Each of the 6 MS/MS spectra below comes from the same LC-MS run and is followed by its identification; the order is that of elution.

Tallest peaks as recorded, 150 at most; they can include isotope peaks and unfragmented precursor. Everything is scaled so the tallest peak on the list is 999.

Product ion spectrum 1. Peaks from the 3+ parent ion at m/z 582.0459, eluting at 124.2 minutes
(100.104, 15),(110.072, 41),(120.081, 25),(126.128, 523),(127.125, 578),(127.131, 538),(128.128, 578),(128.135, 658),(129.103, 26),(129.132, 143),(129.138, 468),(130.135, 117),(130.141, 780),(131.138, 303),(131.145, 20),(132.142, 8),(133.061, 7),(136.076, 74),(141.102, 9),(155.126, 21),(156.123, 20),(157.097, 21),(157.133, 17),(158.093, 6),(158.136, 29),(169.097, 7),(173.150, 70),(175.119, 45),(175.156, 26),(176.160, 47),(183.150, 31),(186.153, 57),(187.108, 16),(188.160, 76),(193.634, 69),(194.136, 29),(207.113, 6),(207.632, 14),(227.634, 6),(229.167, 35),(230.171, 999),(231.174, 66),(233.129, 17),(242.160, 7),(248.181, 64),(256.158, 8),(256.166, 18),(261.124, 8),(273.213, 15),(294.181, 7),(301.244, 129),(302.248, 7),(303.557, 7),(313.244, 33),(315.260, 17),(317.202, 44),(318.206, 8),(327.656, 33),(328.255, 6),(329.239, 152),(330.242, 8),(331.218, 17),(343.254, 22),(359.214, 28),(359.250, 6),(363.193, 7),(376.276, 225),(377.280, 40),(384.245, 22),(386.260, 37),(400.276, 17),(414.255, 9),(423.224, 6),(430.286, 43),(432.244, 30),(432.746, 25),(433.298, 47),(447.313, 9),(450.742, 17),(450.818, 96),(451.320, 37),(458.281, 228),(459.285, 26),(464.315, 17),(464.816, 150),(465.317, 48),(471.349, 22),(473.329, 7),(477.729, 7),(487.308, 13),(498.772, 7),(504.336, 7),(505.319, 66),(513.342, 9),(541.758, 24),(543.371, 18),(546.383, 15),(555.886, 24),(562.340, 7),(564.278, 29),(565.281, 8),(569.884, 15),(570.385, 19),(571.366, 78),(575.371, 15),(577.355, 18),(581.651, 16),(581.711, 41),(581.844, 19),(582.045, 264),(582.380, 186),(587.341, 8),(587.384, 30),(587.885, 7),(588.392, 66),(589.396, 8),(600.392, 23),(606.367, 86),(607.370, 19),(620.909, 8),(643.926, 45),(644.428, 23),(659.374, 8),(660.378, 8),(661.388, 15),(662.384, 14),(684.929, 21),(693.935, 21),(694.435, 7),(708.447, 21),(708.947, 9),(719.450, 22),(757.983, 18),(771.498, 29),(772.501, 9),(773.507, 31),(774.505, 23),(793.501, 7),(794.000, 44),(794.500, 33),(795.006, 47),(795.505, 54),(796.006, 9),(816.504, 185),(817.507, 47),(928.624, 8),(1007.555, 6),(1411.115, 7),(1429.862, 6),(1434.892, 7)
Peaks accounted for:
376.276  y1+
505.319  y2+
606.367  y3+
719.450  y4+
816.504  y5+
587.384  y6++
643.926  y7++
708.447  y8++
329.239  b1+
458.281  b2+
571.366  b3+
928.624  b4+
464.816  b4++
513.342  b5++
569.884  b6++
684.929  b8++
359.250  y1-NH3+
487.308  y2-H2O+
504.336  b5-H2O++
301.244  a1+
430.286  a2+
543.371  a3+
582.045  p+++
582.380  int. ELK(tmt)-H2O
600.392  int. ELK(tmt)
230.171  whole tag
126.128  reporter ion
127.125  reporter ion
127.131  reporter ion
128.128  reporter ion
128.135  reporter ion
129.132  reporter ion
129.138  reporter ion
130.135  reporter ion
130.141  reporter ion
131.138  reporter ion
131.145  reporter ion
132.142  reporter ion iso1
231.174  whole tag iso1
302.248  a1+ iso1
330.242  b1+ iso1
377.280  y1+ iso1
459.285  b2+ iso1
465.317  b4++ iso1
570.385  b6++ iso1
587.885  y6++ iso1
607.370  y3+ iso1
644.428  y7++ iso1
708.947  y8++ iso1
817.507  y5+ iso1
Peptide call: (tmt)-VELK(tmt)PLTEK(tmt) [confident]

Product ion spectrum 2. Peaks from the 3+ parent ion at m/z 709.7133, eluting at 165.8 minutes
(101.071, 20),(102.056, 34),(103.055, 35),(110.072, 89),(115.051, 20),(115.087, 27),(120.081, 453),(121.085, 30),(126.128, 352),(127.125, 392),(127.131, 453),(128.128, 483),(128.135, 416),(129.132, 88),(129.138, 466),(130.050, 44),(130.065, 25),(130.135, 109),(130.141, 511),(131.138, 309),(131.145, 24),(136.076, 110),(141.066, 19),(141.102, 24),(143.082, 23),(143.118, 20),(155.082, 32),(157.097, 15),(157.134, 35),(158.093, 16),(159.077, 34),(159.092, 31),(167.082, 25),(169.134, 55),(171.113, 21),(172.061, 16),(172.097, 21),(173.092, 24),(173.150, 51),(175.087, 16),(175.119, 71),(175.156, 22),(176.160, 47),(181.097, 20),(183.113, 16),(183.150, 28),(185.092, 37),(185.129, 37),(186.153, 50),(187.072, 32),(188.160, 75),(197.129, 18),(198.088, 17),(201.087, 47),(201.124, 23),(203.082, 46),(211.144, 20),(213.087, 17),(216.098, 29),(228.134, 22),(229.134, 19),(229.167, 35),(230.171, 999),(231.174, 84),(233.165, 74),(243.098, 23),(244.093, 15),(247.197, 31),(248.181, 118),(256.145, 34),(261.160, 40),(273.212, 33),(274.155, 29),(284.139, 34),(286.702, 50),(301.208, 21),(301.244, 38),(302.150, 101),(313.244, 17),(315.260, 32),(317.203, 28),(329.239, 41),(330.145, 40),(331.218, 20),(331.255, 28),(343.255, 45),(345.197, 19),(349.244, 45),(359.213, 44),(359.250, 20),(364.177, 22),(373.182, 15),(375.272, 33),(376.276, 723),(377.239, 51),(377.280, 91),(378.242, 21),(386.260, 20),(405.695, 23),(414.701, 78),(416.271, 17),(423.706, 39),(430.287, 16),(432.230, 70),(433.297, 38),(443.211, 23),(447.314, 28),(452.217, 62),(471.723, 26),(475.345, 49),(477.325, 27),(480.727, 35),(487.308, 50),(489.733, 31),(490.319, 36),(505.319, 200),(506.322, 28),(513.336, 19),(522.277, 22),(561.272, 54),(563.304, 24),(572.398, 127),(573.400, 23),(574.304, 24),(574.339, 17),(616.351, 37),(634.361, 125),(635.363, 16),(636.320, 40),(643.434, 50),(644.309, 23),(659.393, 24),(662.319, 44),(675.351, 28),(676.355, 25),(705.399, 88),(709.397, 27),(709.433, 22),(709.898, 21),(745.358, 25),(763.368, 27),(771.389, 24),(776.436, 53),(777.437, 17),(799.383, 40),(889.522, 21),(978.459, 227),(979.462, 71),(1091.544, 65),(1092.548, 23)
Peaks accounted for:
376.276  y1+
505.319  y2+
634.361  y3+
705.399  y4+
776.436  y5+
889.522  y6+
317.203  b1+
432.230  b2+
561.272  b3+
662.319  b4+
763.368  b5+
978.459  b8+
1091.544  b9+
359.250  y1-NH3+
487.308  y2-H2O+
616.351  y3-H2O+
644.309  b4-H2O+
745.358  b5-H2O+
198.088  int. TGG-H2O
216.098  int. TGG
228.134  int. GGL
102.056  imm(E)
120.081  imm(F)
230.171  whole tag
126.128  reporter ion
127.125  reporter ion
127.131  reporter ion
128.128  reporter ion
128.135  reporter ion
129.132  reporter ion
129.138  reporter ion
130.135  reporter ion
130.141  reporter ion
131.138  reporter ion
131.145  reporter ion
121.085  imm(F) iso1
231.174  whole tag iso1
377.280  y1+ iso1
506.322  y2+ iso1
635.363  y3+ iso1
777.437  y5+ iso1
979.462  b8+ iso1
1092.548  b9+ iso1
Peptide call: (tmt)-SDETTTGGLFLAAEEK(tmt) [confident]

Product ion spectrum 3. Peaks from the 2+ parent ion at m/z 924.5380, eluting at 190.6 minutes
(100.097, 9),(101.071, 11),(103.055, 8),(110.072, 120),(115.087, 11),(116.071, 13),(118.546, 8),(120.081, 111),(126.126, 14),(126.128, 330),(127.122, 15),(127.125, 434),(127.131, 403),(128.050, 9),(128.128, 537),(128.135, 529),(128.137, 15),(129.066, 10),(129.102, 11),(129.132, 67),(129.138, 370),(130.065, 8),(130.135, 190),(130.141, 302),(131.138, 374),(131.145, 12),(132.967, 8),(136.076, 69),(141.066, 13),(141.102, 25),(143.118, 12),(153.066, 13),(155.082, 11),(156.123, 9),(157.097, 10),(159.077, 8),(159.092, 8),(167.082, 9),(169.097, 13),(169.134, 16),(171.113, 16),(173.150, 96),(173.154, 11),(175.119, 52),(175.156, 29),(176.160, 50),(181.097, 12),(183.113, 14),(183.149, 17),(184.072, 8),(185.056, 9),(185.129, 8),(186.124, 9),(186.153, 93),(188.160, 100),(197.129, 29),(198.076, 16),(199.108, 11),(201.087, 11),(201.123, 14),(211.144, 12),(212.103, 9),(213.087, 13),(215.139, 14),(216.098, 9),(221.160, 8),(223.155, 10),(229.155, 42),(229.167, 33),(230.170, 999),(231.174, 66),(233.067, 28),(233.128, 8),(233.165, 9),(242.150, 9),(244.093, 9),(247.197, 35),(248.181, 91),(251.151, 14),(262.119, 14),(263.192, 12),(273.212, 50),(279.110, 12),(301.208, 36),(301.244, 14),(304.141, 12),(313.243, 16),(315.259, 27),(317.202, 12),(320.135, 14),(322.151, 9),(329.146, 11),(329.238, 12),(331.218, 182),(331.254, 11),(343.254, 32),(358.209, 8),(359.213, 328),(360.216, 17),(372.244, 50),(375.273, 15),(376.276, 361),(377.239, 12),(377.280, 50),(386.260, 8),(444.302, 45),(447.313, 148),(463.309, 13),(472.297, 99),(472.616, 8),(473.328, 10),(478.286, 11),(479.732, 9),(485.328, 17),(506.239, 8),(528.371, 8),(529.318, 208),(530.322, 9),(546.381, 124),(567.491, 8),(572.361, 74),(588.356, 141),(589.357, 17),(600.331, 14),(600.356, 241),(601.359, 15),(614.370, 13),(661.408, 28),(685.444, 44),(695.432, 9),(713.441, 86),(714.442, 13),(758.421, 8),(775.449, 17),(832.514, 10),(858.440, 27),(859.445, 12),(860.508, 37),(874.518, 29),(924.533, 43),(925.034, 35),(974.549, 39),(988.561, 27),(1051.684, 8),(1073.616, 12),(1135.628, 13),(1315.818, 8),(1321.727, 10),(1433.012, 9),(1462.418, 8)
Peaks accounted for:
376.276  y1+
447.313  y2+
546.381  y3+
661.408  y4+
775.449  y5+
874.518  y6+
988.561  y7+
1135.628  y8+
359.213  b1+
472.297  b2+
529.318  b3+
600.356  b4+
713.441  b5+
860.508  b6+
974.549  b7+
1073.616  b8+
528.371  y3-H2O+
758.421  y5-NH3+
695.432  b5-H2O+
331.218  a1+
444.302  a2+
572.361  a4+
685.444  a5+
832.514  a6+
924.533  p++
101.071  int. GA-CO
129.066  int. GA
143.118  int. IG-CO
171.113  int. IG
185.129  int. AI
242.150  int. IGA
262.119  int. FN
329.146  int. VND
120.081  imm(F)
230.170  whole tag
126.126  reporter ion
126.128  reporter ion
127.122  reporter ion
127.125  reporter ion
127.131  reporter ion
128.128  reporter ion
128.135  reporter ion
128.137  reporter ion
129.132  reporter ion
129.138  reporter ion
130.135  reporter ion
130.141  reporter ion
131.138  reporter ion
131.145  reporter ion
231.174  whole tag iso1
360.216  b1+ iso1
377.280  y1+ iso1
530.322  b3+ iso1
601.359  b4+ iso1
714.442  b5+ iso1
925.034  p++ iso1
Peptide call: (tmt)-EIGAIFNVNDVAK(tmt) [confident]

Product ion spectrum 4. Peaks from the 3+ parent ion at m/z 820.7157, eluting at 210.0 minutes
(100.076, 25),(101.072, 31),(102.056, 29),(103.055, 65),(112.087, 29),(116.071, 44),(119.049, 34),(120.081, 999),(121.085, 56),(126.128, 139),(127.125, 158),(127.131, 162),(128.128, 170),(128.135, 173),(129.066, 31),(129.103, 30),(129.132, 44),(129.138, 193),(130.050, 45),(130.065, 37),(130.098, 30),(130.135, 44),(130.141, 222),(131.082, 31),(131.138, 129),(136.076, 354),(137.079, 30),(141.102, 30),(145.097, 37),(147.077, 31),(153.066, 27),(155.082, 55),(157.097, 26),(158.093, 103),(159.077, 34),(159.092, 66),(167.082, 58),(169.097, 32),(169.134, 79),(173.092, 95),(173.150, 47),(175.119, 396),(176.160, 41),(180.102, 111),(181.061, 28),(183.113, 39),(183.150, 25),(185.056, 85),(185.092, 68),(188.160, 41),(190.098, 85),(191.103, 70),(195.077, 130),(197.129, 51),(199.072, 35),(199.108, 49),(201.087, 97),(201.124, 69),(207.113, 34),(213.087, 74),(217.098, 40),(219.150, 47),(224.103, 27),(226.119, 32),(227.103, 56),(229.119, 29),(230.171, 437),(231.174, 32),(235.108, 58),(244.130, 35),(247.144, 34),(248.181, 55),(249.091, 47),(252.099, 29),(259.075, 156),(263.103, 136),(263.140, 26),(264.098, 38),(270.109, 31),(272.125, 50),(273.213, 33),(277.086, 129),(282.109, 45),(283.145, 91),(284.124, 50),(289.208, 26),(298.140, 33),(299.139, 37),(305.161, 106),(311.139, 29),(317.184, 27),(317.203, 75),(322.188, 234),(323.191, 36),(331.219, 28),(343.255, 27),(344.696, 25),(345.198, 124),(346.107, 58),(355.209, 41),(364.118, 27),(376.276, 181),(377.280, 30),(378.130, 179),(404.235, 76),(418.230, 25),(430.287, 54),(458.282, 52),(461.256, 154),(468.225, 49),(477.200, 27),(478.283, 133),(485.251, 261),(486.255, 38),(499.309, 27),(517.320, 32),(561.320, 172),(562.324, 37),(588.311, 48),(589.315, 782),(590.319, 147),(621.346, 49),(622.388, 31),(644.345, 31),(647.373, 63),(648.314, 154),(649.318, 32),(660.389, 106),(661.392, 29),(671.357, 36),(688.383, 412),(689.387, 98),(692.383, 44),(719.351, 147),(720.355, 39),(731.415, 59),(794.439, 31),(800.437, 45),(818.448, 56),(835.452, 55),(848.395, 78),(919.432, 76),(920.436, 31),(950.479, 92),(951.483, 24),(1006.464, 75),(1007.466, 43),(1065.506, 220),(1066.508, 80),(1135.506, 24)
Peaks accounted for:
175.119  y1+
322.188  y2+
485.251  y3+
648.314  y4+
719.351  y5+
848.395  y6+
919.432  y7+
1006.464  y8+
1135.506  y9+
317.203  b1+
404.235  b2+
461.256  b3+
589.315  b4+
688.383  b5+
835.452  b6+
950.479  b7+
1065.506  b8+
158.093  y1-NH3+
305.161  y2-NH3+
468.225  y3-NH3+
671.357  b5-NH3+
289.208  a1+
561.320  a4+
660.389  a5+
131.082  int. SA-CO
159.077  int. SA
173.092  int. AE-CO
201.087  int. AE
201.124  int. DI-CO
207.113  int. AY-CO
219.150  int. VF-CO
229.119  int. DI
235.108  int. AY
247.144  int. VF
249.091  int. M(ox)E-CO
259.075  int. M(ox)E-H2O
263.103  int. FD
272.125  int. AEA
277.086  int. M(ox)E
283.145  int. YF-CO
311.139  int. YF
346.107  int. M(ox)ES-H2O
364.118  int. M(ox)ES
378.130  int. FDD
477.200  int. VFDD
101.072  imm(Q)
102.056  imm(E)
112.087  imm(R-NH3)
120.081  imm(F)
136.076  imm(Y)
230.171  whole tag
126.128  reporter ion
127.125  reporter ion
127.131  reporter ion
128.128  reporter ion
128.135  reporter ion
129.132  reporter ion
129.138  reporter ion
130.135  reporter ion
130.141  reporter ion
131.138  reporter ion
121.085  imm(F) iso1
137.079  imm(Y) iso1
231.174  whole tag iso1
323.191  y2+ iso1
486.255  y3+ iso1
562.324  a4+ iso1
590.319  b4+ iso1
649.318  y4+ iso1
661.392  a5+ iso1
689.387  b5+ iso1
720.355  y5+ iso1
920.436  y7+ iso1
951.483  b7+ iso1
1007.466  y8+ iso1
1066.508  b8+ iso1
Peptide call: (tmt)-SSGQVFDDIM(ox)ESAEAYYFR [confident]

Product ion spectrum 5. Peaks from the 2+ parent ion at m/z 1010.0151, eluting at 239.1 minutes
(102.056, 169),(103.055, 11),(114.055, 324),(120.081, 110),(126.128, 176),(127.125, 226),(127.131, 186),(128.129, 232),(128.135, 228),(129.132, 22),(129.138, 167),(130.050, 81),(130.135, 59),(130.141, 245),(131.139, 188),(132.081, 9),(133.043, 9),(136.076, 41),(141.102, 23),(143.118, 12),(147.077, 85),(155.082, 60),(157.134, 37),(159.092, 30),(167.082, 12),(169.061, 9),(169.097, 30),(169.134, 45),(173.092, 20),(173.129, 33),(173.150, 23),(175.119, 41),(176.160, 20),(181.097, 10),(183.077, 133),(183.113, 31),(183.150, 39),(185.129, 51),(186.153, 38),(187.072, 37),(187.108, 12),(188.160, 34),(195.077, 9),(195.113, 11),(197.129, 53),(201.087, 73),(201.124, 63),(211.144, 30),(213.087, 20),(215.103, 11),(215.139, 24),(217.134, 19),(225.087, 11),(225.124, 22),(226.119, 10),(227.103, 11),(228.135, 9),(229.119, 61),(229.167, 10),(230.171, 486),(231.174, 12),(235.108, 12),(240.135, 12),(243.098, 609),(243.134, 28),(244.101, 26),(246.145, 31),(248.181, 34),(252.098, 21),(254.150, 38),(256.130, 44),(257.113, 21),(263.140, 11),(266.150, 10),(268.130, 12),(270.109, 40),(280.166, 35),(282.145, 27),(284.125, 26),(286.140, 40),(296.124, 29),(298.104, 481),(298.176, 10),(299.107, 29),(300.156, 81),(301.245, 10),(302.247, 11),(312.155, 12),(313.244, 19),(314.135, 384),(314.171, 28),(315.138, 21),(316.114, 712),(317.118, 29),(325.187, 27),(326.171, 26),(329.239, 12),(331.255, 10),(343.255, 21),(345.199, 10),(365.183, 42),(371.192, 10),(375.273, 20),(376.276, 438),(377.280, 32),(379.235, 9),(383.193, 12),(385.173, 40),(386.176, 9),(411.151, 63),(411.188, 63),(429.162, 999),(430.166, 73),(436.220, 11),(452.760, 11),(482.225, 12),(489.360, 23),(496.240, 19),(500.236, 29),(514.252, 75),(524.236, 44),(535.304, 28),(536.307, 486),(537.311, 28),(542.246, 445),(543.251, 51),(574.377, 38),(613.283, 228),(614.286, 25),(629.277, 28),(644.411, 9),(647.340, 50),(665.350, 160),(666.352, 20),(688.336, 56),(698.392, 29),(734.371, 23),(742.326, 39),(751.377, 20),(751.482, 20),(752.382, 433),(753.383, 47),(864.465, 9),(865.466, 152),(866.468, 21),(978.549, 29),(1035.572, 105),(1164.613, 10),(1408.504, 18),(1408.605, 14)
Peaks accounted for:
376.276  y1+
536.307  y2+
665.350  y3+
752.382  y4+
865.466  y5+
978.549  y6+
1035.572  y7+
1164.613  y8+
114.055  b1+
243.098  b2+
314.135  b3+
429.162  b4+
542.246  b5+
613.283  b6+
742.326  b7+
647.340  y3-H2O+
734.371  y4-H2O+
225.087  b2-H2O+
296.124  b3-H2O+
411.151  b4-H2O+
524.236  b5-H2O+
215.103  a2+
286.140  a3+
514.252  a5+
157.134  int. LA-CO
173.092  int. EA-CO
173.129  int. IS-CO
183.077  int. EA-H2O
183.113  int. IS-H2O
185.129  int. LA
187.072  int. AD
201.087  int. EA
201.124  int. IS
215.139  int. EL-CO
225.124  int. EL-H2O
229.119  int. DL
243.134  int. EL
298.104  int. EAD-H2O
300.156  int. ADL
314.171  int. LAE
316.114  int. EAD
371.192  int. ADLA
102.056  imm(E)
133.043  imm(C(cam))
230.171  whole tag
126.128  reporter ion
127.125  reporter ion
127.131  reporter ion
128.129  reporter ion
128.135  reporter ion
129.132  reporter ion
129.138  reporter ion
130.135  reporter ion
130.141  reporter ion
131.139  reporter ion
231.174  whole tag iso1
244.101  b2+ iso1
299.107  int. EAD-H2O iso1
315.138  b3+ iso1
317.118  int. EAD iso1
377.280  y1+ iso1
430.166  b4+ iso1
537.311  y2+ iso1
543.251  b5+ iso1
614.286  b6+ iso1
666.352  y3+ iso1
753.383  y4+ iso1
866.468  y5+ iso1
Peptide call: (ac)-AEADLAELEGLISEC(cam)K(tmt) [confident]

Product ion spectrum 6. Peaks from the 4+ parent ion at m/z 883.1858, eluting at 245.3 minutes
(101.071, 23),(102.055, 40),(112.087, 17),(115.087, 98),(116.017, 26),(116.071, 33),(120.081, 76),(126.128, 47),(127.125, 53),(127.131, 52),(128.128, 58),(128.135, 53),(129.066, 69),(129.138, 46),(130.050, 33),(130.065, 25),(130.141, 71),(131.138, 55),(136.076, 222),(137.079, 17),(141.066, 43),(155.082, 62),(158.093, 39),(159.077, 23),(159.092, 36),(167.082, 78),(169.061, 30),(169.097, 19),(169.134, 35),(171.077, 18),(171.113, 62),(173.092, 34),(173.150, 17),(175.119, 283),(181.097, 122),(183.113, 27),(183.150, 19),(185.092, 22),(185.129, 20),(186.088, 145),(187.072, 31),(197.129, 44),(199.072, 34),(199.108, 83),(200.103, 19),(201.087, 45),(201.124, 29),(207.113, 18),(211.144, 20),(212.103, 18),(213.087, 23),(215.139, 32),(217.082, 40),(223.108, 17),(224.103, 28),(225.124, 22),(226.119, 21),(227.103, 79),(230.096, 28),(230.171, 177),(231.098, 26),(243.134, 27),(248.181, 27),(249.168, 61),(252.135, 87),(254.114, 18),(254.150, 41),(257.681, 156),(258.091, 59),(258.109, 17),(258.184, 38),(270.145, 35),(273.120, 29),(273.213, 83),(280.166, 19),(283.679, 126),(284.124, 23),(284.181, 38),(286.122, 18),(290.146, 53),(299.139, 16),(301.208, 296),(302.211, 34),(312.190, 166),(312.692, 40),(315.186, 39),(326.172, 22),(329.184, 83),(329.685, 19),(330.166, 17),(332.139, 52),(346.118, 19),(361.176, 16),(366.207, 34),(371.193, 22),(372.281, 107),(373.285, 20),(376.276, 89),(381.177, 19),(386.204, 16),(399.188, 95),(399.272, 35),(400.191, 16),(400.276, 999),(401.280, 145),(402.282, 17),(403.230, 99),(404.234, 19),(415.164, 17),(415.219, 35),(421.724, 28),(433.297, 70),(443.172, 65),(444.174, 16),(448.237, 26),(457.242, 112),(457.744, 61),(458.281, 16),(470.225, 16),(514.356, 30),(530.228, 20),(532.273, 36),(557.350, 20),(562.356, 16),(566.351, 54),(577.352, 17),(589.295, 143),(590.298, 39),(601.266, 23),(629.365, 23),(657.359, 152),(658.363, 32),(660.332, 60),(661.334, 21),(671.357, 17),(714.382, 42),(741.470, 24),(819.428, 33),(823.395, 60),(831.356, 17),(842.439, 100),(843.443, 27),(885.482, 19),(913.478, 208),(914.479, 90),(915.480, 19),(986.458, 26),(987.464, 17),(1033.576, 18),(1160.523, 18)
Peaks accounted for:
175.119  y1+
290.146  y2+
403.230  y3+
532.273  y4+
589.295  y5+
660.332  y6+
823.395  y7+
986.458  y8+
1160.523  y10+
301.208  b1+
400.276  b2+
657.359  b4+
714.382  b5+
842.439  b6+
913.478  b7+
158.093  y1-NH3+
273.120  y2-NH3+
386.204  y3-NH3+
273.213  a1+
372.281  a2+
629.365  a4+
885.482  a7+
129.066  int. AG
141.066  int. AS-H2O
155.082  int. TA-H2O
159.077  int. AS
169.061  int. GE-H2O
169.097  int. AP
169.134  int. VP-CO
171.113  int. PT-CO
173.092  int. TA
181.097  int. PT-H2O
183.113  int. LS-H2O
185.129  int. LA
186.088  int. GQ
187.072  int. GE
197.129  int. VP
199.072  int. SE-H2O
199.108  int. PT
200.103  int. QA
201.087  int. AE
201.124  int. LS
213.087  int. TE-H2O
215.139  int. EL-CO
217.082  int. SE
225.124  int. EL-H2O
230.096  int. PC(cam)-CO
231.098  int. TE
243.134  int. EL
252.135  int. APT-H2O
258.091  int. PC(cam)
258.109  int. AGE
270.145  int. APT
330.166  int. SEL
346.118  int. C(cam)GQ
371.193  int. AGEL
399.188  int. PTAE
415.219  int. ATEL
443.172  int. PC(cam)GQ
530.228  int. PTAEM
601.266  int. PTAEMA
101.071  imm(Q)
102.055  imm(E)
112.087  imm(R-NH3)
136.076  imm(Y)
230.171  whole tag
126.128  reporter ion
127.125  reporter ion
127.131  reporter ion
128.128  reporter ion
128.135  reporter ion
129.138  reporter ion
130.141  reporter ion
131.138  reporter ion
137.079  imm(Y) iso1
302.211  b1+ iso1
373.285  a2+ iso1
400.191  int. PTAE iso1
401.280  b2+ iso1
402.282  b2+ iso2
404.234  y3+ iso1
444.174  int. PC(cam)GQ iso1
590.298  y5+ iso1
658.363  b4+ iso1
661.334  y6+ iso1
843.443  b6+ iso1
914.479  b7+ iso1
915.480  b7+ iso2
987.464  y8+ iso1
Peptide call: (tmt)-AVPC(cam)GQAPTAEMATELASELLSSYYAGELDR [probable]

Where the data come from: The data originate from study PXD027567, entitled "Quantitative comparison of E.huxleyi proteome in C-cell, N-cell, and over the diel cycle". This one is from Emiliania huxleyi. The protease used was trypsin. Run on Q Exactive HF, fragmented with HCD.